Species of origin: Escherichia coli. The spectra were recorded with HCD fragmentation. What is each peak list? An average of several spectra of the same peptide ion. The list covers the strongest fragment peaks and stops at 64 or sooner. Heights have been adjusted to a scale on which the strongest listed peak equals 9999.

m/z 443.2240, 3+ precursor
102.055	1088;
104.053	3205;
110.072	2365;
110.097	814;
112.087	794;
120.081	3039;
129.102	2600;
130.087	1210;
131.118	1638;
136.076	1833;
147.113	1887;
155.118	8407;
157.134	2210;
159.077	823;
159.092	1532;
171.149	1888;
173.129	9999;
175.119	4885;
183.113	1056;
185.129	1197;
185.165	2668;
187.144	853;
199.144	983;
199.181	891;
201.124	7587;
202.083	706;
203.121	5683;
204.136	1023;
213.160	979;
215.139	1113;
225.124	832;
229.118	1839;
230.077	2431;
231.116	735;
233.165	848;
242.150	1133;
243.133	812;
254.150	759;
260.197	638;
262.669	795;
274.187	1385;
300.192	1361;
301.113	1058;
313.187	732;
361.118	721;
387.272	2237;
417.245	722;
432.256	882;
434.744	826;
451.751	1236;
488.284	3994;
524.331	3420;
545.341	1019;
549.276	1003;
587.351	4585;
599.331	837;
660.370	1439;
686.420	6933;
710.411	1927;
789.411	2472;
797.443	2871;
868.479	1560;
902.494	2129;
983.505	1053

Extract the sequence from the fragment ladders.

The precursor at m/z 443.2240, charge 3+, has a neutral mass of 1326.650 Da.

y ladder, read from the C-terminal end, beginning with water plus a proton (19.018):
y1 175.119: +156.101 = R
y2 274.187: +99.068 = V
y3 387.272: +113.085 = L/I
y4 524.331: +137.059 = H
y5 710.411: +186.080 = W
y6 797.443: +87.032 = S
y7 868.479: +71.036 = A
y8 983.505: +115.026 = D
MH+ minus the last y ion: 344.15 = an open gap

Together the steps give [344.15]DASWHLVR, with each open stretch written as its mass. Read L as L or I.

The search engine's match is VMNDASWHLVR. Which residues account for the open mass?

344.15: VMN, 344.152 by calculation
The whole peptide comes to 1326.650 Da, against 1326.650 measured.

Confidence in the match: 99%
Ion assignments: 104.05 = imm M | 110.07 = imm H | 112.09 = imm R-NH3 | 159.09 = imm W | 175.12 = y1 | 203.12 = a2 | 231.12 = b2 | 262.67 = y4 2+ | 274.19 = y2 | 301.11 = int. NDA | 361.12 = int. MND | 387.27 = y3 | 434.74 = y7 2+ | 524.33 = y4 | 549.28 = y9 2+ | 710.41 = y5 | 797.44 = y6 | 868.48 = y7 | 983.51 = y8